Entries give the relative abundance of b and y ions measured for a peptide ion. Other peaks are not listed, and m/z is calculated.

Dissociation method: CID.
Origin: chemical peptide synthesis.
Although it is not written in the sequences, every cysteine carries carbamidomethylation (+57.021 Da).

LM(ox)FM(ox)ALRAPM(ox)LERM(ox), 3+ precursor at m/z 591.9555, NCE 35
261.127 5 b_2
404.688 3 y_6 2+
408.195 2 b_3
448.230 2 b_7 2+
483.749 4 b_8 2+
518.257 10 y_8 2+
555.231 4 b_4
564.281 8 y_4
574.799 10 y_9 2+
610.318 10 y_10 2+
626.268 1 b_5
683.836 14 y_11 2+
726.856 11 b_12 2+
739.352 2 b_6
757.370 100 y_12 2+
808.369 2 y_6
830.888 5 y_13 2+
966.490 1 b_8

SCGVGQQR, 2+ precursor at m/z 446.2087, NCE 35
175.119 4 y_1
248.070 38 b_2
303.178 9 y_2
305.091 13 b_3
322.677 1 y_6 2+
402.693 16 y_7 2+
404.160 33 b_4
431.236 8 y_3
461.181 2 b_5
488.258 76 y_4
587.326 13 y_5
589.240 3 b_6
644.347 100 y_6
717.298 3 b_7

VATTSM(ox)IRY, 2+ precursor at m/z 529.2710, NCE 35
171.113 12 b_2
182.081 6 y_1
272.160 12 b_3
338.182 27 y_2
343.171 2 y_5 2+
373.208 4 b_4
438.734 44 b_8 2+
444.218 100 y_7 2+
451.266 25 y_3
460.240 4 b_5
479.737 21 y_8 2+
598.302 17 y_4
607.276 10 b_6
685.334 42 y_5
720.360 15 b_7
786.381 33 y_6
876.461 21 b_8
887.429 69 y_7
958.466 6 y_8

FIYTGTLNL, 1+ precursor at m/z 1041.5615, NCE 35
424.223 3 b_3
517.298 6 y_5
525.271 4 b_4
618.346 42 y_6
683.340 12 b_6
781.409 35 y_7
796.424 37 b_7
894.493 3 y_8
910.467 100 b_8

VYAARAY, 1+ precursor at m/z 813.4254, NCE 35
263.139 9 b_2
334.176 18 b_3
405.213 11 b_4
409.219 6 y_3
480.257 5 y_4
551.294 8 y_5
561.314 100 b_5
632.352 78 b_6
714.357 4 y_6

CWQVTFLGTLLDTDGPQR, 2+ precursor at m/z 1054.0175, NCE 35
347.117 4 b_2
400.230 5 y_3
457.252 28 y_4
475.176 11 b_3
558.288 2 y_10 2+
572.279 11 y_5
574.244 10 b_4
643.341 2 y_12 2+
673.326 15 y_6
675.292 7 b_5
716.875 2 y_13 2+
767.399 1 y_14 2+
788.353 43 y_7
816.933 3 y_15 2+
822.360 13 b_6
880.963 4 y_16 2+
901.437 57 y_8
935.444 41 b_7
992.466 12 b_8
1014.521 32 y_9
1093.514 8 b_9
1115.569 24 y_10
1172.591 100 y_11
1206.598 16 b_10
1285.675 44 y_12
1319.682 24 b_11
1432.743 29 y_13
1434.709 8 b_12
1533.791 37 y_14
1535.756 7 b_13
1632.859 16 y_15
1650.783 8 b_14
1707.805 3 b_15
1760.918 4 y_16
1932.916 4 b_17

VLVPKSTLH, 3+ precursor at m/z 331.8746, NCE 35
156.077 2 y_1
185.608 20 y_3 2+
213.160 16 b_2
229.124 1 y_4 2+
269.161 2 y_2
293.171 2 y_5 2+
312.228 2 b_3
341.698 12 y_6 2+
391.232 100 y_7 2+
447.774 23 y_8 2+
457.241 2 y_4
682.388 2 y_6

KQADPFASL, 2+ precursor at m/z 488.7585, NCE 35
219.134 54 y_2
290.171 8 y_3
328.198 7 b_3
379.695 11 b_7 2+
423.211 100 b_8 2+
443.225 32 b_4
534.292 28 y_5
649.319 8 y_6
687.346 22 b_6
720.356 2 y_7
758.383 98 b_7
845.415 41 b_8

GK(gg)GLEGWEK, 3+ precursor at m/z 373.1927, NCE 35
147.113 8 y_1
150.587 1 b_2 2+
231.621 2 y_3 2+
235.640 31 b_4 2+
260.132 19 y_4 2+
276.155 6 y_2
300.167 57 b_2
324.653 12 y_5 2+
328.672 16 b_6 2+
357.188 15 b_3
381.195 4 y_6 2+
409.706 19 y_7 2+
421.711 4 b_7 2+
462.235 9 y_3
470.272 17 b_4
486.233 7 b_8 2+
519.256 100 y_4
530.775 8 y_8 2+
599.315 8 b_5
648.299 86 y_5
656.336 1 b_6
818.404 1 y_7

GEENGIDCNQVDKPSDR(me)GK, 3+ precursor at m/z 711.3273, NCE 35
316.114 3 b_3
337.185 4 y_6 2+
374.251 5 y_3
401.233 10 y_7 2+
430.157 2 b_4
458.746 4 y_8 2+
487.178 3 b_5
508.280 5 y_9 2+
572.309 5 y_10 2+
576.310 1 y_5
600.262 3 b_6
629.331 7 y_11 2+
673.363 16 y_6
766.860 100 y_13 2+
801.458 7 y_7
823.402 21 y_14 2+
851.912 53 y_15 2+
875.320 2 b_8
879.865 3 b_16 2+
908.934 52 y_16 2+
916.485 3 y_8
964.924 22 b_17 2+
973.455 27 y_17 2+
993.435 1 b_18 2+
1015.553 4 y_9
1331.517 3 b_12

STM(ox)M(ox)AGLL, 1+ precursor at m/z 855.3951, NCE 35
483.158 6 b_4
520.280 8 y_5
554.195 17 b_5
611.216 10 b_6
667.315 16 y_6
724.300 100 b_7
768.363 2 y_7

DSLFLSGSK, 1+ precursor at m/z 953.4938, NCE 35
291.166 7 y_3
316.150 9 b_3
378.198 56 y_4
463.219 22 b_4
491.282 41 y_5
576.303 11 b_5
638.351 40 y_6
663.335 9 b_6
720.356 6 b_7
751.435 16 y_7
807.388 16 b_8
838.467 100 y_8